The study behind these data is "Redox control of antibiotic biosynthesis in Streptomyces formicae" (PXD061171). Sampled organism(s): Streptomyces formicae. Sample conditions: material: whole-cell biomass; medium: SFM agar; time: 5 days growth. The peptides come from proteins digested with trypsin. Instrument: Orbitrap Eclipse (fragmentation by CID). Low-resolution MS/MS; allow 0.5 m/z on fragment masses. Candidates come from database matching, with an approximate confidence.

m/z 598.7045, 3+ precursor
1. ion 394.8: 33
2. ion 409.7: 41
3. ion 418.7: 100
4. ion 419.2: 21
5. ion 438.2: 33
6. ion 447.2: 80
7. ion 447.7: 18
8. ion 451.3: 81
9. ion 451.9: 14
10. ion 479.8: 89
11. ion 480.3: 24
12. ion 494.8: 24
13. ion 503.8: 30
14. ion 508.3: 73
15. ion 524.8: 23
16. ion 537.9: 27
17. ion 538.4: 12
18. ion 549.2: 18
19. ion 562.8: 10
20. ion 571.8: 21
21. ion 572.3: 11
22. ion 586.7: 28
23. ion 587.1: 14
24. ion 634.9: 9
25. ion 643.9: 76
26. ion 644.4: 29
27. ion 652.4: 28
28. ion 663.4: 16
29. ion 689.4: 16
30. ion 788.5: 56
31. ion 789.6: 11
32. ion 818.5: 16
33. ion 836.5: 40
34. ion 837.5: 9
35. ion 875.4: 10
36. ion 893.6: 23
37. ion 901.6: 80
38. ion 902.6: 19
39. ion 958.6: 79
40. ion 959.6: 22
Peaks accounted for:
y1: 451.3
y2: 508.3
y4: 652.4
y6: 836.5
y6(2+): 418.7
y7: 893.6
y7(2+): 447.2
y8(2+): 503.8
b4: 689.4
b5: 788.5
b6: 901.6
b7: 958.6
b7(2+): 479.8
b9(2+): 571.8
b11(2+): 643.9
y6-18: 818.5
y8-18(2+): 494.8
b11-18(2+): 634.9
b12-18(2+): 663.4
b5 isotope: 789.6
y6 isotope: 837.5
b6 isotope: 902.6
b7 isotope: 959.6
Sequences that fit: {"(tmtpro)-SLIAVIGPSGSGK(tmtpro)": "near certain"}
Modified residues: a TMTpro tag on the N-terminus and a TMTpro tag on K13 | Formula: C68[13C]14H142N16[15N]4O23 | Error: +0.5 ppm | Bond coverage: 7 of 12 | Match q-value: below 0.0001 | Precursor neutral mass: 1793.092 Da | Order taken from the database: S1-A4, P8-S9, G10-S11